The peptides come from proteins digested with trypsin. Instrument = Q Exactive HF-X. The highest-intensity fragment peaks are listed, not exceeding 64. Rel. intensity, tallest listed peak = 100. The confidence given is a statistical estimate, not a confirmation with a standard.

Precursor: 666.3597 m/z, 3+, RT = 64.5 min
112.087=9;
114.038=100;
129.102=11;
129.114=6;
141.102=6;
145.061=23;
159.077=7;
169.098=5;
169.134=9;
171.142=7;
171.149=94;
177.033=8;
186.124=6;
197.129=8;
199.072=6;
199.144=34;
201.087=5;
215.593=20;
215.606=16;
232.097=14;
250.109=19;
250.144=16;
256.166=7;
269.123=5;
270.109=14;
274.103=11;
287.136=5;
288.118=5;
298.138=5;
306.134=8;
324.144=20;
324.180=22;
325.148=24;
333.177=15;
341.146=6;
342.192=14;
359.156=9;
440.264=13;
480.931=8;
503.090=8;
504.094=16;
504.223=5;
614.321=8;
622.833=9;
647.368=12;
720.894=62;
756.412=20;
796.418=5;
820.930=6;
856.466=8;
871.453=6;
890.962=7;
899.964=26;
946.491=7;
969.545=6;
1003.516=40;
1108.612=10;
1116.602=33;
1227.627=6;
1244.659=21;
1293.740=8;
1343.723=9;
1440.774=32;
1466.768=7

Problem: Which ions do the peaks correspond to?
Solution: y3+ (333.18) | y9+ (946.49) | y10+ (1003.52) | y11+ (1116.60) | y12+ (1244.66) | y12++ (622.83) | y13+ (1343.72) | y14+ (1440.77) | y14++ (720.89) | y15++ (756.41) | y16++ (820.93) | y17++ (871.45) | y18++ (899.96) | b2+ (199.14) | b3+ (256.17) | y12-NH3+ (1227.63) | y12-NH3++ (614.32) | y18-H2O++ (890.96) | a2+ (171.15) | AP-CO internal (141.10) | GS internal (145.06) | GT internal (159.08) | AP internal (169.10) | PV-CO internal (169.13) | GK internal (186.12) | PV internal (197.13) | Q[+0.9840]A internal (201.09) | GTQ[+0.9840]-H2O internal (270.11) | GTQ[+0.9840] internal (288.12) | Q[+0.9840]AP internal (298.14) | GTQ[+0.9840]A internal (359.16) | imm(R-NH3) (112.09) | imm(R) (129.11)

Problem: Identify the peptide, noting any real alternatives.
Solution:
* VVGTQ[+0.9840]APVQLGSLRAADGKE (99%)